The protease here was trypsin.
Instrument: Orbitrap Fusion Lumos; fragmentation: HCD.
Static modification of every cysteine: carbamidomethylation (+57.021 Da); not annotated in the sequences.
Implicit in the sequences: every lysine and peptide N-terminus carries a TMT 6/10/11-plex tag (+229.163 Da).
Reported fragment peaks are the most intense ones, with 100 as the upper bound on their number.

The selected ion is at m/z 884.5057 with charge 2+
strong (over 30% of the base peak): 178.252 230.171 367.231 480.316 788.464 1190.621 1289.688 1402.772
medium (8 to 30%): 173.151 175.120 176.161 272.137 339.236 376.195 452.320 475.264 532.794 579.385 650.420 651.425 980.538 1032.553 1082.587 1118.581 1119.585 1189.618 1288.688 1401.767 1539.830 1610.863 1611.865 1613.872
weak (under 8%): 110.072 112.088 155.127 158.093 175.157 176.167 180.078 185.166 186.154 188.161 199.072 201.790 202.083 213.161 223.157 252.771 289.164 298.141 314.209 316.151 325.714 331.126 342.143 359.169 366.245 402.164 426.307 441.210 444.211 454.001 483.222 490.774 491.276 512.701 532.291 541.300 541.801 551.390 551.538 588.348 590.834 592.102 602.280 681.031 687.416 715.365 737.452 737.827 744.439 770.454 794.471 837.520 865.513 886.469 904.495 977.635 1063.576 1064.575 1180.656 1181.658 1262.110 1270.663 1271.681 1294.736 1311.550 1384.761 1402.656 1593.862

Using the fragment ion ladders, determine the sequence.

The 2+ precursor ion, m/z 884.5057, has neutral mass 1766.997 Da.

y-ion ladder, read starting at the C-terminus, from H2O plus a proton (19.018):
y1 175.120: +156.102 = R
y2 289.164: +114.044 = N
y3 376.195: +87.031 = S
y4 475.264: +99.069 = V
y5 588.348: +113.084 = L/I
y6 687.416: +99.068 = V
y7 788.464: +101.048 = T
y 1118.581: +330.117 = a gap of unknown composition
y 1189.618: +71.037 = A
y 1288.688: +99.070 = V
y 1401.767: +113.079 = L/I
From the final y ion to the whole peptide (MH+): 366.24 = H with the terminal +229.16

b ions, from the N-terminus, starting at a proton (1.007):
b1 367.231: +366.224 = H with the terminal +229.16
b2 480.316: +113.085 = L/I
b3 579.385: +99.069 = V
b4 650.420: +71.035 = A
b5 737.452: +87.032 = S
b6 794.471: +57.019 = G
b7 865.513: +71.042 = A
b8 980.538: +115.025 = D
b10 1180.656: +200.118 = a gap (could be L/I + S, or T + V, in either order)

Result: HLVASGADTVLVSNR, 1766.984 Da (calculated). The mass differences alone cannot distinguish L from I.

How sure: 0.99
Fragment assignments:
110.07 → immonium H
112.09 → immonium R-NH3
158.09 → y1-NH3
175.12 → y1
185.17 → LV-CO internal
202.08 → SN internal
213.16 → LV internal
230.17 → cleaved tag
272.14 → y2-NH3
289.16 → y2
298.14 → DTV-H2O internal
314.21 → TVL internal
316.15 → DTV internal
331.13 → SGAD internal
339.24 → a1
359.17 → y3-NH3
367.23 → b1
376.20 → y3
452.32 → a2
475.26 → y4
480.32 → b2
490.77 → b8(2+)
532.29 → b9-H2O(2+)
541.30 → b9(2+)
551.39 → a3
579.39 → b3
588.35 → y5
590.83 → b10(2+)
650.42 → b4
687.42 → y6
737.45 → b5
770.45 → y7-H2O
788.46 → y7
794.47 → b6
837.52 → a7
865.51 → b7
886.47 → y8-NH3
980.54 → b8
1063.58 → b9-H2O
1064.58 → b9-H2O M+1
1118.58 → y11
1180.66 → b10
1189.62 → y12
1288.69 → y13
1384.76 → y14-NH3
1401.77 → y14